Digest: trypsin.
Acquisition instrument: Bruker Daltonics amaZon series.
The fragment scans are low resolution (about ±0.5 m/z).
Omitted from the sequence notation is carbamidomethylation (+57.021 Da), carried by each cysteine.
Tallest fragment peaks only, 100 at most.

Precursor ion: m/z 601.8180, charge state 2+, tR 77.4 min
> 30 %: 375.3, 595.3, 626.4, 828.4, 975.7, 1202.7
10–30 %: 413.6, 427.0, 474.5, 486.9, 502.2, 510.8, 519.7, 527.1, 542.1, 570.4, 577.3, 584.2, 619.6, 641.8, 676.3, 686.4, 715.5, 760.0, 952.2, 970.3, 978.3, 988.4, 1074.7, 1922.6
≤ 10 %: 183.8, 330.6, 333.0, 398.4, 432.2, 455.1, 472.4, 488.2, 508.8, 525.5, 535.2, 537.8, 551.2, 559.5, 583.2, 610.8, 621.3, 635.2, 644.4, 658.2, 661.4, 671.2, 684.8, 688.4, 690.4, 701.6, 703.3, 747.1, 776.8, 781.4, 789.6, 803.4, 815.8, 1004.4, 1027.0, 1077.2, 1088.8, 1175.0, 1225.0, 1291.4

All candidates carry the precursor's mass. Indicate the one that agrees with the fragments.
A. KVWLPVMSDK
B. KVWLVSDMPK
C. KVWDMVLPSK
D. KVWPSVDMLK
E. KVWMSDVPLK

B.

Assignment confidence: 0.99
Peak annotations:
* 375.3 = y3
* 975.7 = y8
* 828.4 = b7
* 626.4 = b5
* 1074.7 = y9
* 676.3 = y6
* 577.3 = y5
* 537.8 = y9++
* 488.2 = y8++
* 472.4 = y4-H2O
* 658.2 = y6-H2O
* 559.5 = y5-H2O
* 789.6 = y7